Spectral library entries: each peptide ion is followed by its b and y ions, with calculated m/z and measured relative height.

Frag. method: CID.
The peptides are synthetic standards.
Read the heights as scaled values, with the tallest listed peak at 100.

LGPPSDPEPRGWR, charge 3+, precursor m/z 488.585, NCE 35
171.113	3	b2
175.119	6	y1
181.103	1	y2^2
268.166	4	b3
287.664	1	y4^2
336.190	21	y5^2
361.198	3	y2
365.218	3	b4
418.220	3	y3
449.238	100	y7^2
452.250	9	b5
506.752	3	y8^2
550.268	7	y9^2
552.278	3	b11^2
567.277	30	b6
574.321	2	y4
598.794	50	y10^2
645.317	3	b12^2
647.320	41	y11^2
664.330	2	b7
671.374	1	y5
675.831	21	y12^2
793.373	4	b8
800.416	1	y6
890.425	1	b9
897.469	1	y7

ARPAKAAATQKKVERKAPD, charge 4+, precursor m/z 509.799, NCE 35
163.103	1	b3^2
228.146	5	b2
231.098	11	y2
239.129	1	y6^3
246.485	1	b8^3
262.669	2	b5^2
272.152	1	y7^3
293.669	2	y5^2
298.187	17	b6^2
302.135	2	y3
314.850	1	y8^3
325.198	1	b3
333.706	12	b7^2
357.549	1	y9^3
358.190	1	y6^2
365.552	1	b11^3
369.224	4	b8^2
396.235	12	b4
400.235	1	y10^3
408.251	11	b12^3
419.748	2	b9^2
433.917	11	y11^3
441.274	8	b13^3
457.597	12	y12^3
471.772	29	y8^2
481.276	68	y13^3
483.778	4	b10^2
484.288	10	b14^3
504.955	9	y14^3
524.330	41	b5
535.819	11	y9^2
547.653	13	y15^3
547.825	13	b11^2
571.332	3	y16^3
579.020	16	b16^3
586.331	3	y5
595.367	7	b6
599.849	9	y10^2
611.873	2	b12^2
635.050	100	b18^3
650.373	39	y11^2
661.407	1	b13^2
685.891	44	y12^2
715.373	4	y6
721.410	41	y13^2
725.928	5	b14^2
737.442	1	b8
756.928	35	y14^2
814.442	5	y7
820.976	1	y15^2
856.494	1	y16^2
942.537	2	y8
966.548	1	b10
1070.632	1	y9

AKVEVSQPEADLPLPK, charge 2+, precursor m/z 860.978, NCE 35
244.166	3	y2
299.208	2	b3
357.250	2	y3
420.235	1	b8^2
428.250	4	b4
454.302	14	y4
490.277	1	y9^2
520.275	1	b10^2
527.319	10	b5
554.306	1	y10^2
567.386	32	y5
614.351	4	b6
634.330	1	b12^2
647.356	1	y12^2
682.413	6	y6
739.398	1	b14^2
742.409	35	b7
753.451	6	y7
761.412	1	y14^2
787.925	1	b15^2
825.459	2	y15^2
839.462	2	b8
882.493	2	y8
968.505	3	b9
979.546	100	y9
1039.542	3	b10
1107.604	10	y10
1154.569	33	b11
1194.636	42	y11
1267.653	13	b12
1293.705	13	y12
1364.706	1	b13
1422.747	10	y13
1477.790	17	b14
1521.816	7	y14
1574.842	1	b15

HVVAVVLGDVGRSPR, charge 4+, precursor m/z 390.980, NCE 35
136.589	1	y2^2
172.440	1	y4^3
175.119	3	y1
180.106	1	y3^2
191.447	1	y5^3
204.124	1	b4^2
224.470	1	y6^3
237.135	1	b2
253.658	3	b5^2
258.156	1	y4^2
262.812	1	y7^3
272.172	1	y2
281.819	1	y8^3
303.192	28	b6^2
319.514	43	y9^3
336.201	5	y6^2
336.203	5	b3
352.537	42	y10^3
359.204	2	y3
359.734	54	b7^2
385.560	1	y11^3
393.714	1	y7^2
407.240	8	b4
422.225	100	y8^2
430.582	1	b13^3
442.261	1	y13^3
445.758	1	b9^2
475.284	1	y14^3
478.767	69	y9^2
495.293	1	b10^2
506.309	37	b5
515.305	1	y4
528.301	28	y10^2
572.326	1	y5
577.836	1	y11^2
605.377	33	b6
613.354	1	y12^2
645.370	1	b13^2
671.395	1	y6
693.896	1	b14^2
712.423	1	y14^2
718.461	1	b7
786.422	1	y7
843.443	1	y8
890.509	1	b9
956.527	1	y9

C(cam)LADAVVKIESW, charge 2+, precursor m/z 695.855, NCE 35
205.097	6	y1
274.122	11	b2
292.129	39	y2
345.159	15	b3
381.213	4	y6^2
421.172	8	y3
429.231	4	b8^2
460.186	18	b4
466.266	2	y8^2
485.773	4	b9^2
531.223	23	b5
534.256	14	y4
550.294	8	b10^2
559.298	5	y10^2
593.810	27	b11^2
615.840	30	y11^2
630.292	100	b6
662.351	64	y5
729.360	45	b7
761.419	61	y6
857.455	11	b8
860.488	30	y7
931.525	23	y8
970.539	27	b9
1046.552	23	y9
1099.582	72	b10
1117.589	34	y10
1186.614	27	b11
1230.673	1	y11

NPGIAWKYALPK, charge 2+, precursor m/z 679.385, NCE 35
212.103	4	b2
244.166	29	y2
269.124	11	b3
357.250	7	y3
360.226	1	y6^2
382.208	7	b4
384.214	1	b7^2
428.287	5	y4
453.246	11	b5
453.266	11	y7^2
488.784	3	y8^2
501.264	1	b9^2
545.326	6	y9^2
557.806	1	b10^2
573.837	36	y10^2
591.350	18	y5
606.332	3	b11^2
622.364	100	y11^2
639.325	7	b6
719.445	16	y6
767.420	4	b7
905.524	35	y7
930.483	3	b8
976.561	56	y8
1001.520	15	b9
1089.646	10	y9
1114.604	53	b10
1146.667	8	y10
1211.657	1	b11
1243.720	1	y11

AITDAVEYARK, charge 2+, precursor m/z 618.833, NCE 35
185.128	3	b2
286.176	4	b3
303.214	4	y2
333.682	1	y5^2
374.251	7	y3
383.216	5	y6^2
401.203	7	b4
418.735	13	y7^2
472.240	12	b5
476.248	7	y8^2
526.772	100	y9^2
537.314	32	y4
545.780	3	b10^2
571.309	9	b6
583.314	10	y10^2
666.357	53	y5
700.351	6	b7
765.425	37	y6
836.462	31	y7
863.415	2	b8
934.452	3	b9
951.489	16	y8
1052.537	35	y9
1090.553	10	b10